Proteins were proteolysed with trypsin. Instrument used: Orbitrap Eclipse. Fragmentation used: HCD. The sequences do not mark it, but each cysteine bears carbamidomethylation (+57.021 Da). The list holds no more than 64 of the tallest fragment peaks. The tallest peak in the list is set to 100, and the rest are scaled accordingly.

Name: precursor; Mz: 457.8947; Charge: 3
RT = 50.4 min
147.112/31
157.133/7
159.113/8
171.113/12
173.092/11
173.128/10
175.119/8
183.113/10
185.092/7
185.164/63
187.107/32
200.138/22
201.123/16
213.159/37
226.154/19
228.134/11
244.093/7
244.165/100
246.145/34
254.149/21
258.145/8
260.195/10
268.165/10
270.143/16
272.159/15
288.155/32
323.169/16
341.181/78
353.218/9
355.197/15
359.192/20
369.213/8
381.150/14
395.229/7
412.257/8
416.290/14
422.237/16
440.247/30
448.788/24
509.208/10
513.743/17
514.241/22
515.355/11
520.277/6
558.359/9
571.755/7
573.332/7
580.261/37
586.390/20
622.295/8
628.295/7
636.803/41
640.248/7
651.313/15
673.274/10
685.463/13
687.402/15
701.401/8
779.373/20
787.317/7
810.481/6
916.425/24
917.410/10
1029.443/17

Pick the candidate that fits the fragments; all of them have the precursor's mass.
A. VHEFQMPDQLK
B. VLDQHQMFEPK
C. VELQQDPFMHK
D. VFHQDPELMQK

B = VLDQHQMFEPK. Count the b and y ions that match: 3 for A, 10 for B, 2 for C and 2 for D.

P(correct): 99%
What each peak is:
147.112: y1
244.165: y2
187.107: y3++
520.277: y4
651.313: y5
779.373: y6
916.425: y7
580.261: y9++
636.803: y10++
213.159: b2
226.154: y2-H2O
355.197: y3-H2O
513.743: y8-H2O++
628.295: y10-NH3++
185.164: a2
244.093: internal DQ
381.150: internal DQH
509.208: internal DQHQ
514.241: y8-H2O++ M+1